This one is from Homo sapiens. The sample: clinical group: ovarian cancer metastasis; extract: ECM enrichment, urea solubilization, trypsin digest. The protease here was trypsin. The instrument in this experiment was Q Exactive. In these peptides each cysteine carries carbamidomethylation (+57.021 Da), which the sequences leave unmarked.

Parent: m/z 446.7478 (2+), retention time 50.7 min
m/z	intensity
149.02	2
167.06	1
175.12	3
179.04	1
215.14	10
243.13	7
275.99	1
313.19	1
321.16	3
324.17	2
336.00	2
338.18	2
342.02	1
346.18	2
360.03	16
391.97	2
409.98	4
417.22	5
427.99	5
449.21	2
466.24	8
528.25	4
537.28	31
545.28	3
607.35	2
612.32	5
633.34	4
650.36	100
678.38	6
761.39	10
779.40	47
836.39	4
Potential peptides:
* LELAQYR (confidence 0.99)
Modifications: none; Calculated monoisotopic mass: 891.4814 Da; Mass error: -0.4 ppm; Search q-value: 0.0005; Protein match: ATP synthase F(1) complex subunit alpha, mitochondrial (ATP5F1A, P25705); Taxon: Homo sapiens
Peaks accounted for:
mz,ion
175.12,y1+
215.14,a2+
243.13,b2+
313.19,int LAQ
321.16,y2-NH3+
338.18,y2+
449.21,y3-NH3+
466.24,y3+
537.28,y4+
633.34,y5-NH3+
650.36,y5+
761.39,y6-H2O+
779.40,y6+